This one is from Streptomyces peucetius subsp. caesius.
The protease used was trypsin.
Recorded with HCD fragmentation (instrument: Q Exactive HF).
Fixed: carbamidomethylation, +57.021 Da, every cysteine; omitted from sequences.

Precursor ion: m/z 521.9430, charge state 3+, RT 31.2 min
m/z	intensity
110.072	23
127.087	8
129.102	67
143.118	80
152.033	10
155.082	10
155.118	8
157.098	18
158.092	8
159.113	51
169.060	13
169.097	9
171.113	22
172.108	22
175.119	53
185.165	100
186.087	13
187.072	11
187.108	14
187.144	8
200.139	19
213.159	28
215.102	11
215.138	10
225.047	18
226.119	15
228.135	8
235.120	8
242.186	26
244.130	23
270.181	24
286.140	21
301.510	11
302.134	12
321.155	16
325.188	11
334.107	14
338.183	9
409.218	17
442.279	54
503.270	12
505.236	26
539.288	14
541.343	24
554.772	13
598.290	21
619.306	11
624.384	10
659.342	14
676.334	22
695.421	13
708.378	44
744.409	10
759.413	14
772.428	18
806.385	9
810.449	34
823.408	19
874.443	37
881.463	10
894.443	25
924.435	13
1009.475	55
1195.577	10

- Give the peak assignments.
  175.119	y1 +R
338.183	y2 +Y
409.218	y3 +A
708.378	y6 +GNK
823.408	y7 +D
894.443	y8 +A
1009.475	y9 +D
505.236	y9^2
554.772	y10^2 +V
1195.577	y11 +S
598.290	y11^2
676.334	y13^2 +GV
213.159	b2 +LV
270.181	b3 +G
158.092	y1-NH3
321.155	y2-NH3
806.385	y7-NH3
185.165	a2
242.186	a3
226.119	int(GVS-H2O)
244.130	int(GVS)
286.140	int(VDA)
302.134	int(SVD)

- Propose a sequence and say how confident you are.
  LVGVSVDADGNKAYR
Confidence: 99%
Runners-up: none

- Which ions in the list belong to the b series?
  b2 and b3.

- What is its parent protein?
  Glycine dehydrogenase (decarboxylating) (gcvP, A0ABY6I1X6), residues 307 to 321.

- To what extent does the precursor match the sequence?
  The theoretical value, m/z 521.9424, yields a relative error of +1.2 ppm.